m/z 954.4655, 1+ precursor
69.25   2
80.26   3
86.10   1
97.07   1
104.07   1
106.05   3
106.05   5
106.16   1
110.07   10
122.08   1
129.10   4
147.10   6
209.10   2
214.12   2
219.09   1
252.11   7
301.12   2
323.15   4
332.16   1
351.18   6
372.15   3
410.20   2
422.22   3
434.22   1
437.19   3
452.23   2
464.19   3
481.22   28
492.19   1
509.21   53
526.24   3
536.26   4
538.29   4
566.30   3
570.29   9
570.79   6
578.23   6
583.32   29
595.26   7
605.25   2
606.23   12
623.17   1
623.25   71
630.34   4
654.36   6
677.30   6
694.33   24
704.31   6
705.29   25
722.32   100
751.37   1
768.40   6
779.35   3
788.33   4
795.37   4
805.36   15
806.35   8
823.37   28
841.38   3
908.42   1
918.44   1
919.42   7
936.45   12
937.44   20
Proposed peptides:
1) GENAHNVTL: confident
Elemental formula: C39H63N13O15; Monoisotopic mass: 953.4567 Da; Backbone bonds with an ion: 7 of 8; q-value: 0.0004; Protein match: Zinc finger protein 367 (ZNF367, Q7RTV3); Location: 74-82; Observed mass: 953.458 Da; Residues the ladder does not order: G1-E2
Assignments: 86.10 Imm-L/I, 110.07 Imm-H, 209.10 int. AH, 214.12 int. NV, 252.11 int. HN, 301.12 b_3, 323.15 int. NAH, 351.18 int. HNV, 372.15 b_4, 422.22 int. AHNV, 437.19 int. NAHN, 452.23 int. HNVT, 481.22 a_5, 492.19 b_5-NH3, 509.21 b_5, 566.30 y_5-NH3, 583.32 y_5, 595.26 a_6, 605.25 b_6-H2O, 606.23 b_6-NH3, 623.25 b_6, 654.36 y_6, 694.33 a_7, 704.31 b_7-H2O, 705.29 b_7-NH3, 722.32 b_7, 751.37 y_7-NH3, 768.40 y_7, 795.37 a_8, 805.36 b_8-H2O, 806.35 b_8-NH3, 823.37 b_8, 936.45 precursor-H2O, 937.44 precursor-NH3

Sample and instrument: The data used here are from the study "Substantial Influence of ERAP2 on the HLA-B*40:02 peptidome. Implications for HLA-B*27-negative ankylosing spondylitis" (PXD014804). Organism(s): Homo sapiens. Sample details: strain: HMy2.C1R transfected with HLA-B*40:02; material: B lymphoblastoid cells; extract: HLA class I-bound peptides (W6/32 immunoaffinity, acid elution). Protease treatment was omitted before the peptides were measured. Spectra from Q Exactive, fragmentation method HCD.